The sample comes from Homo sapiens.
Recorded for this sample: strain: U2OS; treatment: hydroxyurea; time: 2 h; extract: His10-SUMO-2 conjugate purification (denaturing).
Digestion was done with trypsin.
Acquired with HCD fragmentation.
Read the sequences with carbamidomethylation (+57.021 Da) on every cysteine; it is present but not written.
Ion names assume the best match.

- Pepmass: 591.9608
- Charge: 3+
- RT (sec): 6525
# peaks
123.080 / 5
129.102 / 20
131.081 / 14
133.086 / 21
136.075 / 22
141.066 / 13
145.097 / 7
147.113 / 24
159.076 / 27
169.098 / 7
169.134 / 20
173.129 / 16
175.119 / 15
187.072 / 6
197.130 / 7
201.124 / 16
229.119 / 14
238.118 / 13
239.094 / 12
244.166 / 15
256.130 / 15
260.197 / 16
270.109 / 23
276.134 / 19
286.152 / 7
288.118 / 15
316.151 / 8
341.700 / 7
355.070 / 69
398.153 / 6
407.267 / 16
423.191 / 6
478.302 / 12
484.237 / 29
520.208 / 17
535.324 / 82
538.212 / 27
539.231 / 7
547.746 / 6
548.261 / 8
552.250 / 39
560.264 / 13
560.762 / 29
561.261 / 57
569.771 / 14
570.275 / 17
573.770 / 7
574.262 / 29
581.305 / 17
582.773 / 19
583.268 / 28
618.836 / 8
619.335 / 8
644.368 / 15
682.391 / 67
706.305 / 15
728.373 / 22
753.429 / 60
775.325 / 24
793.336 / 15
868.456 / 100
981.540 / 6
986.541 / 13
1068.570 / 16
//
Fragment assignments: 147.11 -> y1 +K, 260.20 -> y2 +L, 407.27 -> y3 +F, 478.30 -> y4 +A, 535.32 -> y5 +G, 682.39 -> y6 +F, 341.70 -> y6++, 753.43 -> y7 +A, 868.46 -> y8 +D, 981.54 -> y9 +L, 1068.57 -> y10 +S, 618.84 -> y12++ +PA, 159.08 -> b2 +AS, 288.12 -> b3 +E, 538.21 -> b5 +YS, 706.31 -> b7 +PA, 793.34 -> b8 +S, 129.10 -> y1-H2O, 141.07 -> b2-H2O, 270.11 -> b3-H2O, 520.21 -> b5-H2O, 775.33 -> b8-H2O, 131.08 -> a2, 169.10 -> int(PA), 173.13 -> int(SL-CO), 187.07 -> int(DA), 201.12 -> int(SL), 229.12 -> int(LD), 238.12 -> int(SPA-H2O), 256.13 -> int(SPA), 276.13 -> int(AFG), 316.15 -> int(SLD), 484.24 -> int(PASLD), 136.08 -> immonium Y, 619.34 -> y12++ isotope
Possible peptides:
1. ASEYSPASLDAFGAFLK (confident)
Modifications: none
Elemental formula: C82H120N18O26
Theoretical neutral mass: 1772.8621 Da
Matched intensity: 60%
From protein: Zinc finger protein with KRAB and SCAN domains 1 (ZKSCAN1, P17029)
Position in protein: 544-560
Species: Homo sapiens
Order not shown by the fragments: A1-S2, Y4-S5, P6-A7